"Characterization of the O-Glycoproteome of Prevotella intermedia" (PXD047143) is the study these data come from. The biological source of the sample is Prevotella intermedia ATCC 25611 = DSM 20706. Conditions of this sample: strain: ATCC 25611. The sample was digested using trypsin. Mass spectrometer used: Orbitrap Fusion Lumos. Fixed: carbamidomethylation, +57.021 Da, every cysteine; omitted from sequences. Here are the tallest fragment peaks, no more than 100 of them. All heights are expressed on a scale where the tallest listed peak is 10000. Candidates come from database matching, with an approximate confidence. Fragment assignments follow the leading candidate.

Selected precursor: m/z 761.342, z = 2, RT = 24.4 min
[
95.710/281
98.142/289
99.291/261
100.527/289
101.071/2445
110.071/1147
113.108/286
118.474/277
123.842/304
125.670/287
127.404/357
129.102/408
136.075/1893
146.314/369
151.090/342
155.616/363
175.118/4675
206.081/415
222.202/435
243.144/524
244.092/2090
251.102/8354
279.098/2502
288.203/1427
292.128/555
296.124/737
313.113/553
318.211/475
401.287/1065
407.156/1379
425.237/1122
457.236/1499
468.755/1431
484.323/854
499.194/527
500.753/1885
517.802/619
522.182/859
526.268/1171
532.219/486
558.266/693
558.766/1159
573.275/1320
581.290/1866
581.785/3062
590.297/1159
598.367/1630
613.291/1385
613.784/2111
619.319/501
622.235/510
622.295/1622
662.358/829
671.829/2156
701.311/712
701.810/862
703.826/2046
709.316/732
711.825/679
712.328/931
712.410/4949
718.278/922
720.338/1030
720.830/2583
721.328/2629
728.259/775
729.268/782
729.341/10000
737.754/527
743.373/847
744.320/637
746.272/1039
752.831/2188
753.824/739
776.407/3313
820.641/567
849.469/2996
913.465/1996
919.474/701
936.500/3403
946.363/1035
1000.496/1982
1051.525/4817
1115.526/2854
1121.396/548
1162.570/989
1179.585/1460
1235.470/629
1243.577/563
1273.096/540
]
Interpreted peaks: 175.118 -> y1, 288.203 -> y2, 401.287 -> y3, 662.358 -> y5, 776.407 -> y6, 913.465 -> y7, 457.236 -> y7++, 1000.496 -> y8, 500.753 -> y8++, 1115.526 -> y9, 558.266 -> y9++, 1243.577 -> y10, 622.295 -> y10++, 703.826 -> y11++, 279.098 -> b2, 407.156 -> b3, 522.182 -> b4, 746.272 -> b6, 1121.396 -> b9, 484.323 -> y4-CH4SO, 598.367 -> y5-CH4SO, 712.410 -> y6-CH4SO, 849.469 -> y7-CH4SO, 425.237 -> y7-CH4SO++, 936.500 -> y8-CH4SO, 468.755 -> y8-CH4SO++, 1051.525 -> y9-CH4SO, 526.268 -> y9-CH4SO++, 1179.585 -> y10-CH4SO, 590.297 -> y10-CH4SO++, 613.291 -> y10-H2O++, 613.784 -> y10-NH3++, 671.829 -> y11-CH4SO++, 728.259 -> b6-H2O, 251.102 -> a2, 718.278 -> a6, 729.341 -> parent-CH4SO++, 752.831 -> parent-NH3++, 101.071 -> Q immonium, 110.071 -> H immonium, 136.075 -> Y immonium
Candidate: DYQDSHNNM(ox)IIR
Match confidence: almost certain, 99%
Formula: C62H96N20O23S
Monoisotopic mass: 1520.6678 Da
Share of listed intensity explained: 71%
Bonds covered: 10 of 11
Neutral mass: 1520.669 Da
Order not fixed by the main ion series: N8-M9